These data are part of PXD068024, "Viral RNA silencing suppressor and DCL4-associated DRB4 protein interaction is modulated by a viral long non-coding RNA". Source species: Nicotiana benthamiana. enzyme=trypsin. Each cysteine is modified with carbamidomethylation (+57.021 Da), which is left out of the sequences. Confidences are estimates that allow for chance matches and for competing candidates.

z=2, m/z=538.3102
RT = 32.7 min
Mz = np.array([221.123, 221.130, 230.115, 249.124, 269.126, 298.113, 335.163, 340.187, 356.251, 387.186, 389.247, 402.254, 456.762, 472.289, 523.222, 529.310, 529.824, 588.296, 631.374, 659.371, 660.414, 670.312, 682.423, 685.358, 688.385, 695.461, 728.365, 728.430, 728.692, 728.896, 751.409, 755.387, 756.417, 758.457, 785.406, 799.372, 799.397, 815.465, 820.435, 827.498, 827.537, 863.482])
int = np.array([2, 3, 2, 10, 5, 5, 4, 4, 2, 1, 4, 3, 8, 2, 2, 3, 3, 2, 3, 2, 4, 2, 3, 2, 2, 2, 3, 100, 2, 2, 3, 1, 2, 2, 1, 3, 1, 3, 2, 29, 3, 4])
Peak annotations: a2 at 221.130 | b2 at 249.124 | PLE internal at 340.187 | y3 at 389.247 | p-H2O++ at 529.310 | y5 at 631.374 | y6 at 728.430 | y7 at 827.498
Call: TFVPLETLR [0.99]
Mods: none
Elemental formula: C50H82N12O14
Precursor mass error: -1.4 ppm
Matched intensity: 63%
Backbone bonds with an ion: 4 of 8
Residues whose order the peaks leave open: T1-F2, L5-E6, T7-R9